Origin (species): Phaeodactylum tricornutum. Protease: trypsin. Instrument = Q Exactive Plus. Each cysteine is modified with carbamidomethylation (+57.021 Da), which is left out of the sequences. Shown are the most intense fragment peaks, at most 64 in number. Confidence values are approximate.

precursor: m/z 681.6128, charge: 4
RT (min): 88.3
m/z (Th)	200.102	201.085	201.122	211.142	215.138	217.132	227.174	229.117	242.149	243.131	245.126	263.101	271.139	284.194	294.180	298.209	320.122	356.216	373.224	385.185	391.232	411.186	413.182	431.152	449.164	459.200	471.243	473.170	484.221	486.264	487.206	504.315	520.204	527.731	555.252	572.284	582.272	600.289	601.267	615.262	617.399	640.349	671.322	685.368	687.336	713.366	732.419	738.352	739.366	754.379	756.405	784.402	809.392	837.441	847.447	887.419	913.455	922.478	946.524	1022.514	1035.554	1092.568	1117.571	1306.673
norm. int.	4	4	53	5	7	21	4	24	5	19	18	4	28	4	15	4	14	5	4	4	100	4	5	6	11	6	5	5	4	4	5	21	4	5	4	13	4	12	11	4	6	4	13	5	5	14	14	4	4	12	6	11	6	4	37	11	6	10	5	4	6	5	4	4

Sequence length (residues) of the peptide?
Residues: 25.

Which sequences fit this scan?
* AAQMGILALMVHEQLGNVDDILPFK [99%]

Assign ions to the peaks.
294.180 is y2, 391.232 is y3, 504.315 is y4, 617.399 is y5, 732.419 is y6, 847.447 is y7, 946.524 is y8, 271.139 is b3, 459.200 is b5, 572.284 is b6, 685.368 is b7, 756.405 is b8, 373.224 is y3-H2O, 555.252 is b6-NH3, 284.194 is int. GIL, 298.209 is int. ILA

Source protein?
Protein fucoxanthin chlorophyll a/c protein (PTTT1_LOCUS16897, A0A8J9S4P9), residues 178 to 202.

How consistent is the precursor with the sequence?
From the calculated m/z, 681.6119, an error of +1.3 ppm follows.